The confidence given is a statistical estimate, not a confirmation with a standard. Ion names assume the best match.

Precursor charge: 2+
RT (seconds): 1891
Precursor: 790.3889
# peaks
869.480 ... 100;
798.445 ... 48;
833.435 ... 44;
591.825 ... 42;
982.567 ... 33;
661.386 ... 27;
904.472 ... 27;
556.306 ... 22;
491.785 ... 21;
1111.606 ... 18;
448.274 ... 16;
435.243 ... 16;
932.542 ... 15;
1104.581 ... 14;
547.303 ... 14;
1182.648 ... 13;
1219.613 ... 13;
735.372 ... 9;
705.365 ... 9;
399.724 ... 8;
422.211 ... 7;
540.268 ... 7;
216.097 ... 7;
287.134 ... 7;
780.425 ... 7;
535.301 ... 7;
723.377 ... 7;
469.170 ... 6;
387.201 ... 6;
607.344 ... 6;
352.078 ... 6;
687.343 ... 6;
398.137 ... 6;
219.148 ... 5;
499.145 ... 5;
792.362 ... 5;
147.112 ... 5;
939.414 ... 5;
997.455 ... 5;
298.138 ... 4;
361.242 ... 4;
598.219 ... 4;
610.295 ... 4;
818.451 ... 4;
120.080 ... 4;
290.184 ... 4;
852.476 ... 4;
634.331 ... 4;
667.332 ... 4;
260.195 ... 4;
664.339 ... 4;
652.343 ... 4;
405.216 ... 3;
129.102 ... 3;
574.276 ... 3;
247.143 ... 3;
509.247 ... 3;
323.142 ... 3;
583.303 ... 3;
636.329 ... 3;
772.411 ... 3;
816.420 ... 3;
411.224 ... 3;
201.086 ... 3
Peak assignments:
ion	m/z
F immonium	120.080
y1-H2O+	129.102
y1+	147.112
internal AE	201.086
a2+	219.148
b2+	247.143
y2+	260.195
internal AHN	323.142
internal C(triox)AE	352.078
y3+	361.242
b3+	398.137
y7++	399.724
internal AHNV	422.211
y8++	435.243
y4+	448.274
b4+	469.170
y9++	491.785
internal FC(triox)AE	499.145
y10-H2O++	547.303
y10++	556.306
y11++	591.825
b5+	598.219
y6+	661.386
y7-H2O+	780.425
y7+	798.445
y8+	869.480
y9+	982.567
y10+	1111.606
y11+	1182.648
Candidate: VFC(triox)AEIAHNVSTLK (90%)
Chemical formula: C68H110N18O23S; Monoisotopic mass: 1578.7712 Da; Error: -5.0 ppm; Explained intensity: 64%; Bonds covered: 11 of 13; Neutral mass: 1578.763 Da

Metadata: Origin (species): Polytomella sp. SAG 198.80. Recorded for this sample: strain: SAG 198.80; material: cells; medium: HAP medium with acetate (1 gC/L); time: exponential growth phase. The protease used was trypsin. Data were collected on Q Exactive HF.